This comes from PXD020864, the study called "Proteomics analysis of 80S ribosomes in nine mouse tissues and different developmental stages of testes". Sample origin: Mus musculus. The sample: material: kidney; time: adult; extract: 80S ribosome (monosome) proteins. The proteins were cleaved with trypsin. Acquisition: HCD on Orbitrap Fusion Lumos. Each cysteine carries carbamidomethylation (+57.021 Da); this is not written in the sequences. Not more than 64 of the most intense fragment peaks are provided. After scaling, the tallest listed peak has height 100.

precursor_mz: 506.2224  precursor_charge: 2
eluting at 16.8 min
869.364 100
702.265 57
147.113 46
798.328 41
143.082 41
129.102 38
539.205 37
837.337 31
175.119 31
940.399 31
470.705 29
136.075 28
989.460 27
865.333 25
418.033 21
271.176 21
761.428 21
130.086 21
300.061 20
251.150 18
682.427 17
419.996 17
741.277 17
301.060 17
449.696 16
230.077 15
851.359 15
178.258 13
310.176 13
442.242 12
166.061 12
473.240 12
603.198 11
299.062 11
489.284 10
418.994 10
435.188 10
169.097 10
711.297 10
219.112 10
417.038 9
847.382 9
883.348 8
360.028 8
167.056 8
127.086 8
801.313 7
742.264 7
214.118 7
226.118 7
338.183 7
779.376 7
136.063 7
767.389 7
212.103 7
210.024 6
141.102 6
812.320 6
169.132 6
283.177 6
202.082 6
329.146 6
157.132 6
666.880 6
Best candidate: AAASTDYYK, carrying a sodium ion in place of a proton (+21.982 Da) at an undetermined site (0.90)
Taxon: Mus musculus
Peak labels:
129.102,y1-H2O
130.086,y1-NH3
136.075,immonium Y
143.082,b2
147.113,y1
214.118,b3
310.176,y2
435.188,y7++
470.705,y8++
473.240,y3
539.205,b6
702.265,b7
711.297,y5
798.328,y6
837.337,a8
851.359,y7-H2O
865.333,b8
869.364,y7
940.399,y8